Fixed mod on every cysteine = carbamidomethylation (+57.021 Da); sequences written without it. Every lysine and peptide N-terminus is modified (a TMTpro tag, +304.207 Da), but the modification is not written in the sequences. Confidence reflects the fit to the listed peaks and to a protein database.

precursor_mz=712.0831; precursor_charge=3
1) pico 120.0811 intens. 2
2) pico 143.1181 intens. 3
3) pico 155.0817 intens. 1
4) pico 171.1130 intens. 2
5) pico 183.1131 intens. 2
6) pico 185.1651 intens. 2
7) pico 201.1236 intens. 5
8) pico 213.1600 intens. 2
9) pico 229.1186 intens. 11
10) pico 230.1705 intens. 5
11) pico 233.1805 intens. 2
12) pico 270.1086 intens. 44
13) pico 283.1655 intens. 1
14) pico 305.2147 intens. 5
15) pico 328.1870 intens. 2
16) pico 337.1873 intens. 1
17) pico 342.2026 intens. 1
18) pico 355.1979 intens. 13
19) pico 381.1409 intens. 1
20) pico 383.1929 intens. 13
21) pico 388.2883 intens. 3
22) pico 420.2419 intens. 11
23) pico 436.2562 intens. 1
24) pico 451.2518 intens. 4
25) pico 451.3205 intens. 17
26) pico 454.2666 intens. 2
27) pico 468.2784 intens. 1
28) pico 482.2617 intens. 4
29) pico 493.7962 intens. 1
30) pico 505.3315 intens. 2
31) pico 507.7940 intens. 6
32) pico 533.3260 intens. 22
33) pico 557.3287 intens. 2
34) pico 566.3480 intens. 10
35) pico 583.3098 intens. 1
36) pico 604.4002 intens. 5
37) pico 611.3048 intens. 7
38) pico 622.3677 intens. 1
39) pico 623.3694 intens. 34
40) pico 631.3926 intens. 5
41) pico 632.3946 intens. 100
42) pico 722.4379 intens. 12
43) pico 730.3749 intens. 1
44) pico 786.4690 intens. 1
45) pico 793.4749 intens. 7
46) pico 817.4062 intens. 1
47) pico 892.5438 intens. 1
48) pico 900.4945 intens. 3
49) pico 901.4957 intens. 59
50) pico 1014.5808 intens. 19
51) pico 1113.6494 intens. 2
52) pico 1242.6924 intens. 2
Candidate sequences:
* DIVPGDIVEVAVGDK	firm, 99%
Molecular formula: C83[13C]14H162N18[15N]4O30
Monoisotopic mass: 2133.2178 Da
Precursor error: +4.5 ppm
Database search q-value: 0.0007
Precursor neutral mass: 2133.227 Da
Order not shown by the fragments: P4-G5
Peak labels:
143.1181: int VA-CO
155.0817: int PG
171.1130: int VA
185.1651: int IV-CO
201.1236: int DI-CO
213.1600: int IV
229.1186: int DI
270.1086: int PGD
305.2147: whole tag
328.1870: int DIV
342.2026: int IVE
383.1929: int PGDI
420.2419: b1
451.3205: y1
482.2617: int PGDIV
505.3315: a2
533.3260: b2
566.3480: y2
604.4002: a3
611.3048: int PGDIVE
623.3694: y3
632.3946: b3
722.4379: y4
786.4690: b5
793.4749: y5
892.5438: y6
901.4957: b6
1014.5808: b7
1113.6494: b8
1242.6924: b9

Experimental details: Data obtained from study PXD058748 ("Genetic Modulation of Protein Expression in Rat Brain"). The sample was taken from Rattus norvegicus. Conditions of this sample: material: whole brain. Digestion was done with trypsin. Note that the data were acquired on Orbitrap Fusion with HCD fragmentation.